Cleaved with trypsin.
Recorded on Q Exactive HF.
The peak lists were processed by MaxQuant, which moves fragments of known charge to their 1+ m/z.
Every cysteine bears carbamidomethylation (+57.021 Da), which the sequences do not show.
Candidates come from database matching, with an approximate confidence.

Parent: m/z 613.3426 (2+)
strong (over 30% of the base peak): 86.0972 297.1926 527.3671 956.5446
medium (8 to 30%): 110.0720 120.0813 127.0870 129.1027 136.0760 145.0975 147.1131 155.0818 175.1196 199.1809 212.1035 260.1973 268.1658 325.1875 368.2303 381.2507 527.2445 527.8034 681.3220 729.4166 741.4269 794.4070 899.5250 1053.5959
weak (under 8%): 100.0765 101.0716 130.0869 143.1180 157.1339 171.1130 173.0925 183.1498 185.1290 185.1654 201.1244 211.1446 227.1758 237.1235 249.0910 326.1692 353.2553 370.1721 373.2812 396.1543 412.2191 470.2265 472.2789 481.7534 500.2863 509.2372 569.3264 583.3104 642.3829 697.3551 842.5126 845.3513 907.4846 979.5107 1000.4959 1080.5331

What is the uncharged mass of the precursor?
The expression (m/z − 1.00728) × 2 evaluates to 1224.671 Da.

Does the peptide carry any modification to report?
No modifications to list.

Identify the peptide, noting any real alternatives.
ATPGGISDPGLIK
Match confidence: near certain

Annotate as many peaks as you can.
86.0972 immonium L/I | 129.1027 y1-H2O | 130.0869 y1-NH3 | 145.0975 a2 | 147.1131 y1 | 155.0818 b2-H2O | 173.0925 b2 | 212.1035 PGG internal | 260.1973 y2 | 268.1658 PGL internal | 325.1875 PGGI internal | 373.2812 y3 | 381.2507 PGLI internal | 412.2191 PGGIS internal | 527.2445 PGGISD internal | 642.3829 y6 | 681.3220 b8-H2O | 729.4166 y7 | 899.5250 y9 | 956.5446 y10 | 1053.5959 y11

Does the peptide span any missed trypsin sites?
No, none.